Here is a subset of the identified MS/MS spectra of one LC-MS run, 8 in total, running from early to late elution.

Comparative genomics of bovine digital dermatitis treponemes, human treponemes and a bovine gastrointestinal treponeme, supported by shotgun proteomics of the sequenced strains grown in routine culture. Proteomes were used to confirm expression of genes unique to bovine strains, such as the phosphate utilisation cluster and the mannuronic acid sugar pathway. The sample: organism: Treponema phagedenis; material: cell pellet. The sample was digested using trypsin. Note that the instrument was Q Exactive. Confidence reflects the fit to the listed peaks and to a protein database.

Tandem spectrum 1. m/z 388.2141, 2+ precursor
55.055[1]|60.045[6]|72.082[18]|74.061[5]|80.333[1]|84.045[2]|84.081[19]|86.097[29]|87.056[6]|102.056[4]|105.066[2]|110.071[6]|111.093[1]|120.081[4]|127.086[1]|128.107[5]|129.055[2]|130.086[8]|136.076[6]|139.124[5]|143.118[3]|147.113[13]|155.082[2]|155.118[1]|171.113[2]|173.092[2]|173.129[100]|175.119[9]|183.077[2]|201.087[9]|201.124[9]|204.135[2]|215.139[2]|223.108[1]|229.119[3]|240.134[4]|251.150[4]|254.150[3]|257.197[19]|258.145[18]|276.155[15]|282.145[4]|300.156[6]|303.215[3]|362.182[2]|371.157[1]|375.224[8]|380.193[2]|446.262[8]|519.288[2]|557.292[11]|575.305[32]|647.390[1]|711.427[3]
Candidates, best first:
  SIEAVEK	0.99
From protein: Histidine ammonia-lyase (hutH, A0AAE6M7T2)
Location: 31-37
Neutral mass: 774.414 Da
Identified fragments: 147.11 [y1], 276.16 [y2], 375.22 [y3], 446.26 [y4], 575.31 [y5], 201.12 [b2], 130.09 [y1-NH3], 258.15 [y2-H2O], 557.29 [y5-H2O], 60.05 [a1], 173.13 [a2], 143.12 [internal AV-CO], 171.11 [internal AV], 173.09 [internal EA-CO], 183.08 [internal EA-H2O], 201.09 [internal EA], 229.12 [internal VE], 282.15 [internal EAV-H2O], 300.16 [internal EAV], 72.08 [Imm-V], 84.05 [Imm-E-H2O], 84.08 [Imm-K-NH3], 86.10 [Imm-L/I], 102.06 [Imm-E]

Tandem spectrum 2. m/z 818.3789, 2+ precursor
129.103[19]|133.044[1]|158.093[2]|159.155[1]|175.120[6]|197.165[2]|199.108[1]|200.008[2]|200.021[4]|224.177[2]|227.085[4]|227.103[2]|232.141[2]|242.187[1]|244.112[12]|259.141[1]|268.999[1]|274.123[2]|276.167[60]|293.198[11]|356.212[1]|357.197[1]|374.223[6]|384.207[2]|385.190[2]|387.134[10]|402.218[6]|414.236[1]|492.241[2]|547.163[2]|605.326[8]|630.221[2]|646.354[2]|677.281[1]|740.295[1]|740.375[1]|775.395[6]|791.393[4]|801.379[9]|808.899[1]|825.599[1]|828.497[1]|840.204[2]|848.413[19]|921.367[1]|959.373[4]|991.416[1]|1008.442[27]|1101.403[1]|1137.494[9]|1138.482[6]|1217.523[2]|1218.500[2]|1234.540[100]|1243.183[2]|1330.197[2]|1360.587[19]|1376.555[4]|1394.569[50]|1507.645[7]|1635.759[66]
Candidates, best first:
  KIC[+57.0215]PEC[+57.0215]GGELTDTR	0.99
From protein: Glycine--tRNA ligase (glyQS, A0A0B7GZ58)
Location: 115-128
Neutral mass: 1634.743 Da
Identified fragments: 175.12 [y1], 276.17 [y2], 492.24 [y4], 605.33 [y5], 791.39 [y7], 848.41 [y8], 1008.44 [y9], 1137.49 [y10], 1234.54 [y11], 1394.57 [y12], 1507.65 [y13], 242.19 [b2], 402.22 [b3], 1360.59 [b12], 158.09 [y1-NH3], 259.14 [y2-NH3], 991.42 [y9-NH3], 1217.52 [y11-NH3], 1376.56 [y12-H2O], 224.18 [b2-H2O], 384.21 [b3-H2O], 385.19 [b3-NH3], 374.22 [a3], 1635.76 [precursor], 199.11 [internal PE-CO], 227.10 [internal PE], 274.12 [internal IC[+57.0215]], 387.13 [internal C[+57.0215]PE], 547.16 [internal C[+57.0215]PEC[+57.0215]], 630.22 [internal PEC[+57.0215]GGE], 133.04 [Imm-C(cam)]

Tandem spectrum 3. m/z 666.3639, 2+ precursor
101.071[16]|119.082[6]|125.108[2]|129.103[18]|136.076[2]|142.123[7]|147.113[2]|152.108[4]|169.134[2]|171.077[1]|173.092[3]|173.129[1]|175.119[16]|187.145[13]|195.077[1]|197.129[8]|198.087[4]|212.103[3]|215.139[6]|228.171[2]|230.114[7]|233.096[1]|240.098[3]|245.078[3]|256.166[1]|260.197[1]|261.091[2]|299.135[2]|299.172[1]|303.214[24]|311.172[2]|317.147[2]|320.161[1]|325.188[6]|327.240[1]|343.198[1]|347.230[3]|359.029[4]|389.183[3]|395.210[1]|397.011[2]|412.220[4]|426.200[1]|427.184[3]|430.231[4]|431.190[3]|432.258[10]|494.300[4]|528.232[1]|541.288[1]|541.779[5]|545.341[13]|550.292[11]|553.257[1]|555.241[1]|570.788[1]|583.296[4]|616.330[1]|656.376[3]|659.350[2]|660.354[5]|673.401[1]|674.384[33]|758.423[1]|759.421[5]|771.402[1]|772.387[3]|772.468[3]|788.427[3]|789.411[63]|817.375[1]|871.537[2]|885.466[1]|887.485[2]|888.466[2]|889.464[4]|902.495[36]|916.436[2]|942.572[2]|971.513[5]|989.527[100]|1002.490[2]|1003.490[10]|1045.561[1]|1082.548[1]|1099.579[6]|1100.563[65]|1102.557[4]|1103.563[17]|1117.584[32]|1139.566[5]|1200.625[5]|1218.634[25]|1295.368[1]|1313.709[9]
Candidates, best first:
  LTQSLDEIEKR	0.99
From protein: Uncharacterized protein (FUT82_04485, A0A0B7GW31)
Location: 795-805
Neutral mass: 1330.713 Da
Identified fragments: 175.12 [y1], 303.21 [y2], 432.26 [y3], 545.34 [y4], 674.38 [y5], 789.41 [y6], 395.21 [y6²⁺], 902.50 [y7], 989.53 [y8], 1117.58 [y9], 1218.63 [y10], 215.14 [b2], 343.20 [b3], 430.23 [b4], 656.38 [y5-H2O], 771.40 [y6-H2O], 772.39 [y6-NH3], 885.47 [y7-NH3], 971.51 [y8-H2O], 1099.58 [y9-H2O], 1100.56 [y9-NH3], 550.29 [y9-H2O²⁺], 1200.63 [y10-H2O], 197.13 [b2-H2O], 325.19 [b3-H2O], 412.22 [b4-H2O], 570.79 [b10-NH3²⁺], 187.15 [a2], 212.10 [internal TQ-H2O], 230.11 [internal TQ], 245.08 [internal DE], 299.14 [internal TQS-H2O], 317.15 [internal TQS], 101.07 [Imm-Q]

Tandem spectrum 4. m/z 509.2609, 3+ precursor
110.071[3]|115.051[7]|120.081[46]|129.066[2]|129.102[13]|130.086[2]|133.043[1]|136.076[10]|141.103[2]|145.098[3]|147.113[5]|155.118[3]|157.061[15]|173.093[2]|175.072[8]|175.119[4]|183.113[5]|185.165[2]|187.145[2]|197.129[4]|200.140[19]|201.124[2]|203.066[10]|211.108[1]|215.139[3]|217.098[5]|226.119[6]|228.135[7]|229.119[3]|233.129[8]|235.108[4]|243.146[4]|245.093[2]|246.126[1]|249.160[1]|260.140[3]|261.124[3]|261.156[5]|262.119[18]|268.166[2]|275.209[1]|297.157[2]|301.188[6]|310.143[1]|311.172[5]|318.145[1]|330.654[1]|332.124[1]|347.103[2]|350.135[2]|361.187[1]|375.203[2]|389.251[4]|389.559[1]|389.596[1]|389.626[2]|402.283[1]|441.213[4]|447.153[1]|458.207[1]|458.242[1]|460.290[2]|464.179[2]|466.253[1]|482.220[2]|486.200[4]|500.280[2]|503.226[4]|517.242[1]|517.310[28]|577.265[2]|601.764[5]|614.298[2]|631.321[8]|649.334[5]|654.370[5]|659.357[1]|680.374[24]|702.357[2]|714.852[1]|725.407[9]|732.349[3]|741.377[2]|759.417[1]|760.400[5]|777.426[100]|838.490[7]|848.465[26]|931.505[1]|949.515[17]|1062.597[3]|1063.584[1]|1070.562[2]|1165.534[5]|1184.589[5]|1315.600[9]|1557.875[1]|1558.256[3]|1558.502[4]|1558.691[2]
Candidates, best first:
  SDFNLTAPYGANKK	0.99
From protein: Large ribosomal subunit protein uL15 (rplO, A0A0B7GXM8)
Location: 2-15
Neutral mass: 1524.761 Da
Identified fragments: 147.11 [y1], 275.21 [y2], 389.25 [y3], 460.29 [y4], 517.31 [y5], 680.37 [y6], 777.43 [y7], 848.47 [y8], 949.52 [y9], 1062.60 [y10], 203.07 [b2], 350.14 [b3], 464.18 [b4], 577.27 [b5], 129.10 [y1-H2O], 130.09 [y1-NH3], 500.28 [y5-NH3], 760.40 [y7-NH3], 931.51 [y9-H2O], 466.25 [y9-H2O²⁺], 332.12 [b3-H2O], 447.15 [b4-NH3], 175.07 [a2], 129.07 [internal GA], 145.10 [internal TA-CO], 173.09 [internal TA], 187.15 [internal LT-CO], 197.13 [internal LT-H2O], 215.14 [internal LT], 233.13 [internal PY-CO], 243.15 [internal NK], 261.12 [internal PY], 262.12 [internal FN], 318.15 [internal PYG], 375.20 [internal FNL], 503.23 [internal PYGAN], 631.32 [internal PYGANK], 120.08 [Imm-F], 136.08 [Imm-Y]
Probable co-eluting peptide: NLLDAC[+57.0215]IAHDVKR (3+, m/z 508.94): 175.12 [y1], 228.14 [b2], 402.28 [y3], 654.37 [y5], 725.41 [y6], 838.49 [y7], 1184.59 [y10]

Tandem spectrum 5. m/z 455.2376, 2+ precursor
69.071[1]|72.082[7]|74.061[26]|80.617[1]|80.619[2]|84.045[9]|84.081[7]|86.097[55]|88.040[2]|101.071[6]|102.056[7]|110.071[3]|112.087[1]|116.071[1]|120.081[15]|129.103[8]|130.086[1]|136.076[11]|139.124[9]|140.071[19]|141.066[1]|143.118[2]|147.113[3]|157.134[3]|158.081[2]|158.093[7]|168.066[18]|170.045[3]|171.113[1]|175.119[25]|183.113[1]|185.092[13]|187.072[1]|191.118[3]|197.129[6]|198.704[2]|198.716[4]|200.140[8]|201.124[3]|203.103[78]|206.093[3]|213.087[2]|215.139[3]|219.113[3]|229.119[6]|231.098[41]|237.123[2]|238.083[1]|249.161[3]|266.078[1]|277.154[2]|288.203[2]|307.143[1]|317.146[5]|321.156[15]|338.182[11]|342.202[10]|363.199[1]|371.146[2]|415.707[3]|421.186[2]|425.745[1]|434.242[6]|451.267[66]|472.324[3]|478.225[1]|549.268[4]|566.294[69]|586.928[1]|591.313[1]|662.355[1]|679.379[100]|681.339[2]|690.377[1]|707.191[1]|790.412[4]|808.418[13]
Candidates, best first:
  TEIDLYR	0.99
From protein: Glutamine-dependent NAD(+) synthetase (nadE, A0A0B7GZR1)
Location: 187-193
Neutral mass: 908.461 Da
Identified fragments: 175.12 [y1], 338.18 [y2], 451.27 [y3], 566.29 [y4], 679.38 [y5], 808.42 [y6], 231.10 [b2], 158.09 [y1-NH3], 321.16 [y2-NH3], 434.24 [y3-NH3], 549.27 [y4-NH3], 662.36 [y5-NH3], 790.41 [y6-H2O], 213.09 [b2-H2O], 74.06 [a1], 203.10 [a2], 201.12 [internal ID-CO], 229.12 [internal ID], 249.16 [internal LY-CO], 277.15 [internal LY], 342.20 [internal IDL], 84.05 [Imm-E-H2O], 86.10 [Imm-L/I], 88.04 [Imm-D], 102.06 [Imm-E], 112.09 [Imm-R-NH3], 136.08 [Imm-Y]

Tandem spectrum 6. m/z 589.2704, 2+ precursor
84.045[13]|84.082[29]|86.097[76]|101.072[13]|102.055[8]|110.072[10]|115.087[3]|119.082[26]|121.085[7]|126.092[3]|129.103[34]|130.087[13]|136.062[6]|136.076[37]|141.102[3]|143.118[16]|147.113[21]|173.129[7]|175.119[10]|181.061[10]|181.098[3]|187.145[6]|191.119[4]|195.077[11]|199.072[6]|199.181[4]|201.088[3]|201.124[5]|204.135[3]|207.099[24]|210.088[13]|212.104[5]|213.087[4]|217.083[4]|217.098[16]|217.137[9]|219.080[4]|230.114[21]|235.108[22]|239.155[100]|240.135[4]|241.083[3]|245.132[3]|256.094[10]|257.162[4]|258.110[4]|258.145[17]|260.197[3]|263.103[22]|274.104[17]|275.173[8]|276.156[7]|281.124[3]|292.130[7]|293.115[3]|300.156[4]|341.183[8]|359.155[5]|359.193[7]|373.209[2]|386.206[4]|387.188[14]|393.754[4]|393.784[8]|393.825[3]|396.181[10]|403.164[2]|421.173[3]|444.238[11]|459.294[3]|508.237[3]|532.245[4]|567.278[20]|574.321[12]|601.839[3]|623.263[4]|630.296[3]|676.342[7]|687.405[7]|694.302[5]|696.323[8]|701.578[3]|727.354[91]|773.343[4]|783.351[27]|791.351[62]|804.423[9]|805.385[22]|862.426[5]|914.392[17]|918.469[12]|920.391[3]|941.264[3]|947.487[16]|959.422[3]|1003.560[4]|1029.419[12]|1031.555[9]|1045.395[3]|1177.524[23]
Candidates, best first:
  ESGIPADM[+15.9949]WR	0.99
From protein: Methionine--tRNA ligase (metG, A0A0B7GWC0)
Location: 350-359
Neutral mass: 1176.526 Da
Identified fragments: 175.12 [y1], 508.24 [y3], 623.26 [y4], 694.30 [y5], 791.35 [y6], 396.18 [y6²⁺], 217.08 [b2], 274.10 [b3], 387.19 [b4], 444.24 [y3-CH4SO], 727.35 [y6-CH4SO], 773.34 [y6-H2O], 199.07 [b2-H2O], 256.09 [b3-H2O], 102.06 [a1], 359.19 [a4], 84.05 [Imm-E-H2O], 86.10 [Imm-L/I]
Probable co-eluting peptide: RYQVEELLK (2+, m/z 589.33): 147.11 [y1], 260.20 [y2], 676.34 [b5], 805.39 [b6], 918.47 [b7], 1031.56 [b8]

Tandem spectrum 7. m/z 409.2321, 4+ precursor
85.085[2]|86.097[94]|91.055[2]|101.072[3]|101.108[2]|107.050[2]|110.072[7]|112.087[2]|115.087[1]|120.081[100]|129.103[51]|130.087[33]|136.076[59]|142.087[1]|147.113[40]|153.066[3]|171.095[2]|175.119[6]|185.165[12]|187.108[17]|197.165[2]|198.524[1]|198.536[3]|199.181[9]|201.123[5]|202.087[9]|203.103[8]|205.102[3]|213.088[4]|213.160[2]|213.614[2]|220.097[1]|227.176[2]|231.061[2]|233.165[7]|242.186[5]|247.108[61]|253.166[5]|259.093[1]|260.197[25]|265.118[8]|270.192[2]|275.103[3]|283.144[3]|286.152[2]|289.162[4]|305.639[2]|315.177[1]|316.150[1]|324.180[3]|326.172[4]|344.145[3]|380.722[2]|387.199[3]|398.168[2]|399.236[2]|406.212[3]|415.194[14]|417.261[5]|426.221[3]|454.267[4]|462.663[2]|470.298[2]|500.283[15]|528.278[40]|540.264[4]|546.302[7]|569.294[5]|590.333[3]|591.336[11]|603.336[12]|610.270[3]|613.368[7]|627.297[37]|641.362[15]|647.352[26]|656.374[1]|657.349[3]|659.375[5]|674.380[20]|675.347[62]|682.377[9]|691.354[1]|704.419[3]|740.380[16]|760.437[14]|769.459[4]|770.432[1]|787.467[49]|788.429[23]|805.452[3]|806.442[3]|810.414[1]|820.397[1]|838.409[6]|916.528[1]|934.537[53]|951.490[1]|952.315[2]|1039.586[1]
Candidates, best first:
  DLKPDIIVISNHGGR	0.99
Neutral mass: 1632.899 Da
Identified fragments: 175.12 [y1], 289.16 [y3], 426.22 [y4], 213.61 [y4²⁺], 540.26 [y5], 627.30 [y6], 740.38 [y7], 454.27 [b4], 569.29 [b5], 682.38 [b6], 205.10 [y4-NH3²⁺], 610.27 [y6-NH3], 305.64 [y6-NH3²⁺], 201.12 [a2], 326.17 [internal PDI], 86.10 [Imm-L/I], 101.11 [Imm-K], 110.07 [Imm-H], 112.09 [Imm-R-NH3]
Probable co-eluting peptide: EYFLREELK (3+, m/z 409.55): 147.11 [y1], 260.20 [y2], 674.38 [y5], 787.47 [y6], 838.41 [b6], 934.54 [y7]

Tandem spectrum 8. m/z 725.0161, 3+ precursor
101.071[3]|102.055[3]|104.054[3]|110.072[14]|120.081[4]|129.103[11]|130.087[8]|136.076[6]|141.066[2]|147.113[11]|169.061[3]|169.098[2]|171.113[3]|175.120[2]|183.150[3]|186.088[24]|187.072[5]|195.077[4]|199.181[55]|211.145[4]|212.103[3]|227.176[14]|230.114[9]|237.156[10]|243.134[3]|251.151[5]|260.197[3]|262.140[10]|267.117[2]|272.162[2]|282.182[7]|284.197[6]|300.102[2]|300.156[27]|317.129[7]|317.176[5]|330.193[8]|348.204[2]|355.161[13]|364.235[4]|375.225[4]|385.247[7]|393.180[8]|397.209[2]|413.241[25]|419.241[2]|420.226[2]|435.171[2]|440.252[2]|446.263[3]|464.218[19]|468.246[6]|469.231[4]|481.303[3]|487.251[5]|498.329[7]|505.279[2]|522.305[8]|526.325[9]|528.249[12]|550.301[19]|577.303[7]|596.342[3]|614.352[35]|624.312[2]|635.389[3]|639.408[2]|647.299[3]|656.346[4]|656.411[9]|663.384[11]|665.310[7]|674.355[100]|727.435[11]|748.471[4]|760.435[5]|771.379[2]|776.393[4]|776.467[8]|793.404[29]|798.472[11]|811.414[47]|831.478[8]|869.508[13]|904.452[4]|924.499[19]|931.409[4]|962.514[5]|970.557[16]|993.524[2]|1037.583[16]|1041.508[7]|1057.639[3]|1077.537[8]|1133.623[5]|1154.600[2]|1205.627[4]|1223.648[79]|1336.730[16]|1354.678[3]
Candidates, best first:
  TQAEQNFAEIHQNLESWK	0.90
From protein: Uncharacterized protein (FUT82_04485, A0A0B7GW31)
Location: 637-654
Neutral mass: 2172.026 Da
Identified fragments: 147.11 [y1], 420.23 [y3], 776.39 [y6], 904.45 [y7], 1041.51 [y8], 1154.60 [y9], 1354.68 [y11], 230.11 [b2], 129.10 [y1-H2O], 130.09 [y1-NH3], 212.10 [b2-H2O], 101.07 [Imm-Q], 102.06 [Imm-E], 110.07 [Imm-H], 120.08 [Imm-F]
Probable co-eluting peptide: IIGELIHPIAMDK (2+, m/z 725.41): 227.18 [b2], 262.14 [y2], 284.20 [b3], 393.18 [y3], 413.24 [b4], 464.22 [y4], 526.33 [b5], 577.30 [y5], 639.41 [b6], 674.36 [y6], 776.47 [b7], 811.41 [y7], 924.50 [y8], 1037.58 [y9], 1057.64 [b10], 1223.65 [y11], 1336.73 [y12]